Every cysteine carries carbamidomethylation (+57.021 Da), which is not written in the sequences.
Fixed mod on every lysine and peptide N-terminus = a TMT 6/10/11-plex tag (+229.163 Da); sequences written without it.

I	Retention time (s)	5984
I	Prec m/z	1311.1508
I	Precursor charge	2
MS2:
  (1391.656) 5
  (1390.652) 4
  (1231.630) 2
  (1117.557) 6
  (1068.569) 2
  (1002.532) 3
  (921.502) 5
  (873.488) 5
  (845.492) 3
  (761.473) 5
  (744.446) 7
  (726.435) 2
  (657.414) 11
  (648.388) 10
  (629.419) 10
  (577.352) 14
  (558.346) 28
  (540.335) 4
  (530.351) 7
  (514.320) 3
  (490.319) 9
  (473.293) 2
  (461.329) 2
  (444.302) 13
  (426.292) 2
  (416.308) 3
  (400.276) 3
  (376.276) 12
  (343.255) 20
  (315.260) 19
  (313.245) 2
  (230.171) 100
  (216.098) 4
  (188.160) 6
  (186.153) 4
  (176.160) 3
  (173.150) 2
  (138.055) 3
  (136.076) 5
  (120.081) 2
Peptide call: ITNVSEEDSGEYFCLASNK
Certainty: 99%
Error: +5.3 ppm | Explained intensity: 92% | Bond coverage: 16 of 18 | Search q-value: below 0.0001 | Protein: Neurofascin (Nfasc, Q810U3) | Taxon: Mus musculus | Neutral mass: 2620.287 Da | Residues whose order the peaks leave open: S9-E11
What each peak is:
376.276 → y1
490.319 → y2
577.352 → y3
648.388 → y4
761.473 → y5
921.502 → y6
1068.569 → y7
1231.630 → y8
343.255 → b1
444.302 → b2
558.346 → b3
657.414 → b4
744.446 → b5
873.488 → b6
1002.532 → b7
1117.557 → b8
1390.652 → b11
473.293 → y2-NH3
426.292 → b2-H2O
540.335 → b3-H2O
726.435 → b5-H2O
315.260 → a1
416.308 → a2
530.351 → a3
629.419 → a4
845.492 → a6
216.098 → internal TN
120.081 → immonium F
136.076 → immonium Y
230.171 → intact tag
1391.656 → b11 13C

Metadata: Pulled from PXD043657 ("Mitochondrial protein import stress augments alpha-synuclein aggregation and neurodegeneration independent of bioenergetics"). Origin (species): Mus musculus. Enzyme: trypsin. MS used: Orbitrap Fusion Lumos.